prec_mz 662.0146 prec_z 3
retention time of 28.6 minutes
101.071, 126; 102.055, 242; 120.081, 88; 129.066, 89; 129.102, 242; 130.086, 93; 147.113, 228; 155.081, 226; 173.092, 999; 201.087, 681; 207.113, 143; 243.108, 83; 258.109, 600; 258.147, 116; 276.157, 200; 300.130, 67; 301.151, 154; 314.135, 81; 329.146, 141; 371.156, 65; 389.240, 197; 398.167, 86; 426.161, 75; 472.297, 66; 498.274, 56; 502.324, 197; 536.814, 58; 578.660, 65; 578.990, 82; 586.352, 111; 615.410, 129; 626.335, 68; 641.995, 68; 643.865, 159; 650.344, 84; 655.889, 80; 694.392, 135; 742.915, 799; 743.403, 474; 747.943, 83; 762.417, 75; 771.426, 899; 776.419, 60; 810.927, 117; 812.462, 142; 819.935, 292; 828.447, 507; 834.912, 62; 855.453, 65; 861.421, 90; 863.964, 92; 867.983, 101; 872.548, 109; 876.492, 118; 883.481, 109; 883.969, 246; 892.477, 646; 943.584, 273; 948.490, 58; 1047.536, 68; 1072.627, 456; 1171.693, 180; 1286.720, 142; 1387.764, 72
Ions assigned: 147.113 -> y_1; 276.157 -> y_2; 389.240 -> y_3; 502.324 -> y_4; 615.410 -> y_5; 872.548 -> y_7; 943.584 -> y_8; 472.297 -> y_8^2+; 1072.627 -> y_9; 536.814 -> y_9^2+; 1171.693 -> y_10; 586.352 -> y_10^2+; 1286.720 -> y_11; 643.865 -> y_11^2+; 1387.764 -> y_12; 694.392 -> y_12^2+; 742.915 -> y_13^2+; 771.426 -> y_14^2+; 828.447 -> y_15^2+; 863.964 -> y_16^2+; 892.477 -> y_17^2+; 201.087 -> b_2; 258.109 -> b_3; 329.146 -> b_4; 129.102 -> y_1-H2O; 130.086 -> y_1-NH3; 258.147 -> y_2-H2O; 762.417 -> y_14-H2O^2+; 819.935 -> y_15-NH3^2+; 855.453 -> y_16-NH3^2+; 883.969 -> y_17-NH3^2+; 948.490 -> y_18-NH3^2+; 426.161 -> b_5-NH3; 173.092 -> a_2; 301.151 -> a_4; 101.071 -> int. GA-CO; 129.066 -> int. GA; 155.081 -> int. GP; 243.108 -> int. GAN; 300.130 -> int. GANG; 314.135 -> int. PTD; 371.156 -> int. GPTD; 102.055 -> immonium E
Best hit: AEGANGPTDVEAEKILLEK
Certainty: 0.99
Modified residues: none
Chemical formula: C85H142N22O32
Matched intensity: 82%
Bond coverage: 16 of 18
Protein match: Glutamate dehydrogenase (Celly_1161, F0RFP1)
Precursor neutral mass: 1983.022 Da
Specificity: one end was not made by the enzyme

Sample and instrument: Organisms in this study: Cellulophaga lytica and Pseudosulfitobacter pseudonitzschiae. Sample conditions: material: cells from agar colonies; medium: RMAR agar (1.2% agar). Cleavage enzyme: trypsin. The instrument was Orbitrap Exploris 480, and the fragmentation method was HCD.